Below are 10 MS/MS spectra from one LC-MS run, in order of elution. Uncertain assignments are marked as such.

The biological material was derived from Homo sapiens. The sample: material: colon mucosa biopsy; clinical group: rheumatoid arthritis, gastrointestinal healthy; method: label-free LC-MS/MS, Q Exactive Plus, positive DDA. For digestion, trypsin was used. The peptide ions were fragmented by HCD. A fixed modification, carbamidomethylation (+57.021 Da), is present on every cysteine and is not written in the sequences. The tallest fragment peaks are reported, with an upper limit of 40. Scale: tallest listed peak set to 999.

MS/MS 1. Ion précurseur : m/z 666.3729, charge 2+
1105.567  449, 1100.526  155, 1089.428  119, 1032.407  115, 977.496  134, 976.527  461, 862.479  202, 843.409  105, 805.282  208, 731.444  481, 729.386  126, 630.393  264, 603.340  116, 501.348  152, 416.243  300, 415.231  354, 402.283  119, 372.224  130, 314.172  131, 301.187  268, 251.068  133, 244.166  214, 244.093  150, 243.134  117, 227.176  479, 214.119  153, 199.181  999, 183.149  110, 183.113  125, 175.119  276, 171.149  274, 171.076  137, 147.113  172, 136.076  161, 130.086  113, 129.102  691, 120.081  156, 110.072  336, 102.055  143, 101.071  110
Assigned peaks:
y1 +K 147.113
y3 +VR 402.283
y4 +V 501.348
y5 +E 630.393
y6 +T 731.444
y7 +M 862.479
y8 +N 976.527
y9 +E 1105.567
b2 +LL 227.176
y1-H2O 129.102
y1-NH3 130.086
a2 199.181
int. LE 243.134
int. EN 244.093
imm(E) 102.055
Top hit: LLENMTEVVRK
ID confidence: 0.99
Other possibilities: none found
Species: Homo sapiens

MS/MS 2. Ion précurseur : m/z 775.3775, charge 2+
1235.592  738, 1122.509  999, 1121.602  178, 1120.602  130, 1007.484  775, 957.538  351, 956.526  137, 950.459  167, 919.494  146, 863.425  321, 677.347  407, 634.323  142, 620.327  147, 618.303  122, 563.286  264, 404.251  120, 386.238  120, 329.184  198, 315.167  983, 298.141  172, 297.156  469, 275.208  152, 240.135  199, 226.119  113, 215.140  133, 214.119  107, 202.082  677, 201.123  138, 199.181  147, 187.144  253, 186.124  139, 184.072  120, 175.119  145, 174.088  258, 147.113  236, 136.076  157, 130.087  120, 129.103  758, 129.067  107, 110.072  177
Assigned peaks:
y1 +K 147.113
y2 +K 275.208
y3 +E 404.251
y5 +SE 620.327
y6 +G 677.347
y7 +W 863.425
y8 +S 950.459
y9 +G 1007.484
y10 +N[+0.9840] 1122.509
y11 +L 1235.592
y11++ 618.303
b2 +NS 202.082
b3 +L 315.167
y1-H2O 129.103
y1-NH3 130.087
y3-H2O 386.238
b2-H2O 184.072
b3-H2O 297.156
b3-NH3 298.141
a2 174.088
int. SL 201.123
Top hit: NSLLN[+0.9840]GSWGSEEKK
ID confidence: 0.99
Other possibilities: none found
Species: Homo sapiens

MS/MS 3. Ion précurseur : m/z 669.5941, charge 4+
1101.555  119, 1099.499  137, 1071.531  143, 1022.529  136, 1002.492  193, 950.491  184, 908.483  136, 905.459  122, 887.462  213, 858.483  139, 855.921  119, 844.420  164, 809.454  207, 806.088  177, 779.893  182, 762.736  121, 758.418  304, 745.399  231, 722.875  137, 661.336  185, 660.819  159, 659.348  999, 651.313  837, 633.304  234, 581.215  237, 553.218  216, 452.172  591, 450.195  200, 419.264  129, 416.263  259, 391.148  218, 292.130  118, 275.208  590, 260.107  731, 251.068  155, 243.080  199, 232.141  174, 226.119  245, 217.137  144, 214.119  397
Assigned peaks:
y2 +KK 275.208
y13++ 722.875
y14++ +N 779.893
y15++ +E 844.420
y18++ +LDK 1022.529
y21+++ +MLK 806.088
b2 +MQ 260.107
b3 +M 391.148
b6 +LKL 745.399
b2-NH3 243.080
Top hit: MQMLKLDKENALDRAEQAEADKK
ID confidence: 0.45
Other possibilities: MQMLKLDKENAIDRAEQAEADKK, probability 0.45

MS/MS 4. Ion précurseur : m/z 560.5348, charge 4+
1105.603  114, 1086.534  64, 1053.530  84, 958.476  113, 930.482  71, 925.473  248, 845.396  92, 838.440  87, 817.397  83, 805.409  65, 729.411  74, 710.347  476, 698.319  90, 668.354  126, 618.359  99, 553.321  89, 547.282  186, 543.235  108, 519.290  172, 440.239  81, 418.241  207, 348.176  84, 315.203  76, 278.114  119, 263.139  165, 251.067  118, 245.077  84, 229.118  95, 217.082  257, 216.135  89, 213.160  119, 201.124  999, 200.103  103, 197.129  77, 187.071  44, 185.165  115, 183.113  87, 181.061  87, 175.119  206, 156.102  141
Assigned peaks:
y1 +R 175.119
y4 +GSV 418.241
y5 +E 547.282
y6 +Y 710.347
y7 +K 838.440
y8 +S 925.473
y9 +Q 1053.530
b2 +DI 229.118
a2 201.124
int. EG 187.071
int. SK 216.135
Top hit: DINDNRPTFLQSKYEGSVR
ID confidence: 0.90
Other possibilities: none found
Species: Homo sapiens

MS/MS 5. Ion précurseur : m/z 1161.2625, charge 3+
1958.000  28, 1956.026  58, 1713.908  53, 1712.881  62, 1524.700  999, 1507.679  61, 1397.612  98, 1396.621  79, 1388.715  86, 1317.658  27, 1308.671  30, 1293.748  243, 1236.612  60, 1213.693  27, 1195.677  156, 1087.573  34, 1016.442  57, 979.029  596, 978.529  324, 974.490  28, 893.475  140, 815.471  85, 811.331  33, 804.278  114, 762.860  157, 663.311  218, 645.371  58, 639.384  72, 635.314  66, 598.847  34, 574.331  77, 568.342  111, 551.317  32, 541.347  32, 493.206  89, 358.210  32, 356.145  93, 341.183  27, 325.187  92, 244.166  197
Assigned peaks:
y2 +PK 244.166
y3 +N 358.210
y5 +PL 568.342
y6 +A 639.384
y11++ 598.847
y12 +P 1293.748
y16++ 893.475
y18++ +VA 978.529
y3-NH3 341.183
y5-NH3 551.317
int. PLN 325.187
int. PEE 356.145
int. PEEH 493.206
y18++ isotope 979.029
Top hit: [+43.0058]-IWHHSFYNELRVAPEEHPTLLTEAPLNPK
ID confidence: 0.90
Other possibilities: none found

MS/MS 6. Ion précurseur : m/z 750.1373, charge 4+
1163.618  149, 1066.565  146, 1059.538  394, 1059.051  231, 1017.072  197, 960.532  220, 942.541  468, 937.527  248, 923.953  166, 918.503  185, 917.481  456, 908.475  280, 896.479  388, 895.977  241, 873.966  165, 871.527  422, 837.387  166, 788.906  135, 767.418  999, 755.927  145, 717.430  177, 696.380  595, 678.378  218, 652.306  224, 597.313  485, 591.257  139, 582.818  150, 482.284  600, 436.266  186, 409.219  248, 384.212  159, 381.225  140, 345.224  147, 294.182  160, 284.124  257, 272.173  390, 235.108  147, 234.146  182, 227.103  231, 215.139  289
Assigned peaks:
y3 +LGR 345.224
y4 +H 482.284
y5 +D 597.313
y6 +V 696.380
y7 +A 767.418
y7++ 384.212
y9 +GI 937.527
y10 +E 1066.565
y11 +P 1163.618
b4 409.219
b7 +GGE 652.306
b15++ 788.906
b17++ +LG 873.966
b18++ +S 917.481
b21++ +PEG 1059.051
y6-H2O 678.378
b18-H2O++ 908.475
a4 381.225
int. TI 215.139
int. EP 227.103
int. GEP 284.124
Top hit: ASLHGGEPTTIIRQDLGSPEGIAVDHLGR isolated at M+1
ID confidence: 0.90
Other possibilities: none found
Species: Homo sapiens

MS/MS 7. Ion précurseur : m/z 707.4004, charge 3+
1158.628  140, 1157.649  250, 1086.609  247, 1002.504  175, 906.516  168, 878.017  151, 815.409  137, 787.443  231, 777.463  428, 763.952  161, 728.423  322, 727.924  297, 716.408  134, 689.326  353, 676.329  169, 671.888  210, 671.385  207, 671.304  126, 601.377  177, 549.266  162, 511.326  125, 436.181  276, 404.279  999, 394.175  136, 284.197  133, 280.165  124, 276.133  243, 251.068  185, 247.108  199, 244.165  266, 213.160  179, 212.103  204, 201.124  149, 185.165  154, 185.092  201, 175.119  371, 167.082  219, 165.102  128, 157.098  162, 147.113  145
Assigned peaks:
y1 +R 175.119
y5 601.377
y6 +D 716.408
y7 +A 787.443
y10 +GNK 1086.609
y11 +A 1157.649
y13++ +AL 671.385
y14++ +I 727.924
y15++ +V 777.463
b5-H2O 436.181
b6-H2O 549.266
int. VIA 284.197
y13++ isotope 671.888
y14++ isotope 728.423
Top hit: [-17.0265]-QASPSIVIALAGNKADLANKR
ID confidence: 0.90
Other possibilities: none found
Species: Homo sapiens

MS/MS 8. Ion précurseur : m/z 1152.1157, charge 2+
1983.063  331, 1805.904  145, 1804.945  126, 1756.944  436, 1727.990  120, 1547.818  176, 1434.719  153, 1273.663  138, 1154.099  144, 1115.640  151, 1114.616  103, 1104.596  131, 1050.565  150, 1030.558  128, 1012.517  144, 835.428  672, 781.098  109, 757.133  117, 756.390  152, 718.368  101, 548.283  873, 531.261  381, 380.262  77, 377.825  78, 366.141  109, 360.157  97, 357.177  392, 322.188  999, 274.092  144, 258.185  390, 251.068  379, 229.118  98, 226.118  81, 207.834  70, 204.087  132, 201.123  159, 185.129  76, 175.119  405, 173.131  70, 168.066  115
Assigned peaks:
y1 +R 175.119
y2 +F 322.188
y4 +PE 548.283
y9 1030.558
y12 +FQE 1434.719
y13 +I 1547.818
y15 +QE 1804.945
b7 756.390
b11 1273.663
y4-NH3 531.261
Top hit: VAATRQEIFQEQLAAVPEFR
ID confidence: 0.90
Other possibilities: none found
Species: Homo sapiens

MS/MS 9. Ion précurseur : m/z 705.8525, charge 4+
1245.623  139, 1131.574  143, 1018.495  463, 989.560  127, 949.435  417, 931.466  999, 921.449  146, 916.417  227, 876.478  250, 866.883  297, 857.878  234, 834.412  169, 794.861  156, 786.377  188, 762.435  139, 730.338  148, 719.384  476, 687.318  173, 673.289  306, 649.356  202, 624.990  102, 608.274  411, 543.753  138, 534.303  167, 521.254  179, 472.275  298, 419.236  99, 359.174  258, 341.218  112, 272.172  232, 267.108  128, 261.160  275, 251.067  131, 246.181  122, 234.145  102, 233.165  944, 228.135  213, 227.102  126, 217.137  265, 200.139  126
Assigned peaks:
y2 +PR 272.172
y4 +YV 534.303
y6 +GQ 719.384
y7 +D 834.412
y8 +P 931.466
y9 +S 1018.495
y10 +L 1131.574
y11 +N 1245.623
b2 +FI 261.160
a2 233.165
int. LN-CO 200.139
int. LN 228.135
int. HE 267.108
int. LNL 341.218
int. MLN 359.174
Top hit: FIMLNLMHETTDKNLSPDGQYVPR isolated at M+1
ID confidence: 0.75
Other possibilities: FIMLN[+0.9840]LMHETTDKNLSPDGQYVPR, probability 0.10
Species: Homo sapiens
Probable co-eluting peptide: TREGNDLYHEMIESGVINLKDATSK, 4+, precursor 705.85. Ions: y2 234.145, y5 521.254, y6 649.356, b6 673.289, y7 762.435, b7 786.377, y8 876.478, b8 949.435, y9 989.560

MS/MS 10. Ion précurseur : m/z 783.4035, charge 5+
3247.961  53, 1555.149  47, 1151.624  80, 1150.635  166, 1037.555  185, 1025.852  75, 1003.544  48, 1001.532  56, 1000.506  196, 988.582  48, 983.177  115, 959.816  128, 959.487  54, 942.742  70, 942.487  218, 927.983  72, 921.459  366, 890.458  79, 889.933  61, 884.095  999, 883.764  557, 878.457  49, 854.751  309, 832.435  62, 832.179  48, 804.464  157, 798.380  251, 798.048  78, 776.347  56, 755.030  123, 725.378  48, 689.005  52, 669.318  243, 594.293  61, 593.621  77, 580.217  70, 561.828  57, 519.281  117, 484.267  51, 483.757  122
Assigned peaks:
y10++ 669.318
y14++ 889.933
y14+++ 593.621
y19+++ 755.030
y20+++ +E 798.048
y22+++ +GI 854.751
y23+++ +S 883.764
y24+++ +I 921.459
b7 725.378
b9++ +IQ 483.757
b10 +A 1037.555
b10++ 519.281
b11 +L 1150.635
b28+++ 983.177
b29+++ +Q 1025.852
b20-NH3++ 1001.532
y20+++ isotope 798.380
y23+++ isotope 884.095
Top hit: FGAQLAHIQALISGIEAQLGDVRADSERQNQEYQR isolated at M+1
ID confidence: 0.90
Other possibilities: none found
Species: Homo sapiens